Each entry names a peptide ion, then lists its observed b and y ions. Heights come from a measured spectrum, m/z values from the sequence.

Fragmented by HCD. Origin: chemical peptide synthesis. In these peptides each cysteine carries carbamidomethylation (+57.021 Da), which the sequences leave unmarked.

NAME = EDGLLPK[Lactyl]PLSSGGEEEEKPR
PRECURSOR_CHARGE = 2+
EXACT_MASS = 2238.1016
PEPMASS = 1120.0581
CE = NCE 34
m/z;RelativeIntensity;label
175.119;4.6;y1
245.077;2.4;b2
272.172;9.1;y2
302.098;22.7;b3
400.267;7.0;y3
415.182;18.1;b4
528.266;5.9;b5
529.309;6.0;y4
658.352;4.8;y5
707.844;10.4;y13^2
787.394;4.9;y6
807.902;4.8;y14^2
856.429;13.2;y15^2
912.971;2.3;y16^2
1030.480;11.1;y9
1117.512;13.2;y10
1204.544;18.9;y11
1317.628;5.6;y12
1414.681;100.0;y13
1614.797;2.9;y14
1711.850;49.1;y15
1824.934;2.9;y16
END

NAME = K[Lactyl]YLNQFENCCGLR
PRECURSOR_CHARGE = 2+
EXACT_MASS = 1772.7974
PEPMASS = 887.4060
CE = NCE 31
m/z;RelativeIntensity;label
175.119;50.0;y1
288.203;9.2;y2
345.224;20.7;y3
364.187;100.0;b2
477.271;74.8;b3
498.245;2.7;b7^2
591.314;19.0;b4
649.274;4.8;y10^2
665.286;0.7;y5
715.297;5.6;b10^2
719.372;20.7;b5
779.329;28.7;y6
866.441;15.8;b6
995.483;0.6;b7
1109.526;1.7;b8
1297.541;70.1;y10
END

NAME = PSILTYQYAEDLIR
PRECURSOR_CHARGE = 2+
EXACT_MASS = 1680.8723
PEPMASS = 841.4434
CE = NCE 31
m/z;RelativeIntensity;label
175.119;27.9;y1
185.092;77.0;b2
288.203;6.8;y2
298.176;100.0;b3
401.287;37.0;y3
411.260;21.3;b4
504.261;6.7;y8^2
512.308;11.0;b5
516.314;18.6;y4
645.357;10.1;y5
716.394;37.2;y6
803.430;8.4;b7
879.457;36.7;y7
966.493;1.9;b8
1007.516;65.1;y8
1166.573;4.9;b10
1170.579;68.5;y9
1271.627;85.8;y10
1281.600;16.8;b11
1384.711;46.1;y11
1497.795;8.6;y12
1507.768;2.6;b13
1584.827;7.0;y13
END

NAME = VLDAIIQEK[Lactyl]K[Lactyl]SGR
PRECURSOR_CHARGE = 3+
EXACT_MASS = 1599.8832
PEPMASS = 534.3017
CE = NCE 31
m/z;RelativeIntensity;label
175.119;30.5;y1
213.160;53.2;b2
232.140;24.5;y2
260.148;10.1;y4^2
319.172;98.2;y3
328.187;41.1;b3
360.206;16.1;y5^2
399.224;71.8;b4
424.727;1.6;y6^2
488.757;8.2;y7^2
512.308;44.2;b5
519.289;100.0;y4
545.299;13.4;y8^2
625.392;17.3;b6
637.359;7.5;y10^2
685.382;0.9;b11^2
719.405;55.8;y5
753.451;3.7;b7
848.447;98.0;y6
882.493;4.0;b8
976.506;59.0;y7
1082.609;1.5;b9
1089.590;30.1;y8
1202.674;1.3;y9
END

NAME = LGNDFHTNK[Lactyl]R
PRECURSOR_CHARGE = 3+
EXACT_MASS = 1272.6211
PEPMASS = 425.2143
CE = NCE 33
m/z;RelativeIntensity;label
171.113;7.8;b2
175.119;15.7;y1
285.156;0.9;b3
364.196;40.2;y5^2
375.235;8.9;y2
437.730;15.5;y6^2
489.278;26.2;y3
495.244;10.0;y7^2
552.265;8.2;y8^2
580.776;30.2;y9^2
590.326;100.0;y4
727.385;65.0;y5
874.453;15.3;y6
989.480;7.5;y7
END

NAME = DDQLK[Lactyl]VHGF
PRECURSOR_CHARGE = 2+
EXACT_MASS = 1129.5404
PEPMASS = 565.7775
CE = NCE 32
m/z;RelativeIntensity;label
166.086;5.6;y1
223.108;4.5;y2
231.061;48.1;b2
330.179;6.7;y5^2
359.120;48.9;b3
360.167;100.0;y3
386.721;1.2;y6^2
450.751;2.3;y7^2
459.235;58.2;y4
472.204;8.5;b4
483.238;0.7;b8^2
659.351;77.0;y5
672.320;3.3;b5
771.388;0.7;b6
772.435;59.0;y6
900.494;8.6;y7
908.447;1.5;b7
1015.521;1.1;y8
END

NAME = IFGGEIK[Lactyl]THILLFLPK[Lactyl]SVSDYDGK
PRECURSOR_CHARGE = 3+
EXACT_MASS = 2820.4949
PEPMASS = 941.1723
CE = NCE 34
m/z;RelativeIntensity;label
147.113;8.9;y1
204.134;23.6;y2
261.160;30.5;b2
318.181;5.4;b3
319.161;9.8;y3
482.225;19.9;y4
504.245;5.6;b5
528.280;11.0;b9^2
584.280;40.5;y10^2
584.822;7.6;b10^2
597.251;6.1;y5
640.822;4.7;y11^2
684.284;24.7;y6
783.352;12.3;y7
817.445;10.7;b7
870.384;40.7;y8
1055.552;19.2;b9
1070.500;14.0;y9
1167.553;100.0;y10
1170.646;4.1;b20^2
1280.637;12.8;y11
1281.178;4.2;y22^2
1281.720;43.3;b11
1394.804;25.7;b12
1427.705;13.6;y12
1540.789;3.8;y13
1541.873;11.8;b13
1653.873;5.8;y14
END

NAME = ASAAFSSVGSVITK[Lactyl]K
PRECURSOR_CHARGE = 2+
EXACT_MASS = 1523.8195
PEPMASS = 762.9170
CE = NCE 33
m/z;RelativeIntensity;label
147.113;20.5;y1
159.076;10.9;b2
230.114;51.9;b3
301.151;41.2;b4
347.229;30.2;y2
448.219;9.7;b5
448.277;65.1;y3
535.251;2.7;b6
539.311;2.6;y10^2
561.361;34.5;y4
622.283;3.4;b7
660.429;10.3;y5
747.461;19.6;y6
804.483;100.0;y7
903.551;37.6;y8
990.583;52.7;y9
1077.615;97.1;y10
1224.683;60.1;y11
1295.721;11.7;y12
1366.758;2.6;y13
END

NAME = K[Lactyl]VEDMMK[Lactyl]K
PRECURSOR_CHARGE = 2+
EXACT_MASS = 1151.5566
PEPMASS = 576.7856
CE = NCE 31
m/z;RelativeIntensity;label
147.113;25.8;y1
300.192;25.3;b2
347.229;32.1;y2
429.234;8.7;b3
476.728;0.8;y7^2
478.269;13.2;y3
544.261;6.2;b4
609.310;19.9;y4
675.302;3.1;b5
724.337;19.2;y5
806.342;4.0;b6
853.379;100.0;y6
952.448;26.0;y7
END

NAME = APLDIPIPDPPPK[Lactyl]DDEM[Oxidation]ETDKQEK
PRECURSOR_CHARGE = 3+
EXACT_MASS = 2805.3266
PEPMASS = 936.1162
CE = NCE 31
m/z;RelativeIntensity;label
147.113;4.8;y1
169.097;11.1;b2
282.181;3.3;b3
397.208;53.7;b4
404.214;3.0;y3
510.292;28.9;b5
532.309;4.6;y4
607.345;10.5;b6
692.283;0.7;y11^2
712.395;0.2;b13^2
720.429;6.1;b7
748.384;1.0;y6
792.341;1.9;y12^2
840.867;1.4;y13^2
877.426;0.5;y7
889.393;15.6;y14^2
932.509;8.4;b9
937.920;100.0;y15^2
995.433;3.6;y16^2
1024.462;0.4;y8
1029.562;3.3;b10
1043.960;7.9;y17^2
1100.502;0.9;y18^2
1126.614;5.1;b11
1138.020;0.7;b20^2
1149.028;5.9;y19^2
1153.504;1.7;y9
1263.084;0.9;y21^2
1268.531;0.9;y10
1383.558;1.5;y11
1680.727;1.8;y13
1777.780;0.2;y14
1874.832;8.1;y15
1989.859;0.4;y16
END

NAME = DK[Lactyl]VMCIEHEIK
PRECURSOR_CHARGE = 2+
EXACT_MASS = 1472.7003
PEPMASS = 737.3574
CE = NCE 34
m/z;RelativeIntensity;label
147.113;18.9;y1
260.197;9.8;y2
316.150;100.0;b2
415.219;38.7;b3
526.298;20.5;y4
546.259;3.8;b4
655.341;13.4;y5
706.290;4.1;b5
768.425;13.3;y6
1085.475;3.4;b8
END

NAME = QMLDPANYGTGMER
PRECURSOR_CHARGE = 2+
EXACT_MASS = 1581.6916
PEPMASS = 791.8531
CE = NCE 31
m/z;RelativeIntensity;label
175.119;42.7;y1
260.106;24.4;b2
304.162;5.7;y2
373.190;18.4;b3
488.217;9.1;b4
492.223;13.0;y4
548.248;16.2;y10^2
585.270;0.5;b5
593.271;2.3;y5
650.293;19.8;y6
656.307;2.9;b6
813.356;7.8;y7
927.399;19.9;y8
998.436;18.1;y9
1091.483;3.6;b10
1095.489;100.0;y10
1148.504;0.6;b11
1210.516;20.3;y11
1279.545;0.6;b12
1323.600;15.7;y12
1408.587;0.6;b13
1454.640;0.7;y13
END

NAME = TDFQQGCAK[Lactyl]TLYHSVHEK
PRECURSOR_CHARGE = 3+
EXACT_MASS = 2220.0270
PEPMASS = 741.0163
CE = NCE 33
m/z;RelativeIntensity;label
147.113;17.5;y1
217.082;100.0;b2
276.155;23.5;y2
364.150;26.0;b3
368.690;5.1;y6^2
413.214;64.2;y3
450.222;4.3;y7^2
492.209;14.3;b4
506.764;5.5;y8^2
512.283;17.4;y4
557.288;11.2;y9^2
599.315;51.0;y5
620.267;6.6;b5
657.346;15.1;y10^2
692.865;27.9;y11^2
736.374;66.8;y6
801.391;19.7;y13^2
811.867;10.1;b13^2
899.437;68.9;y7
1012.521;44.7;y8
1113.569;76.4;y9
1313.685;29.5;y10
1384.722;14.9;y11
1485.668;4.3;b12
1601.774;4.0;y13
END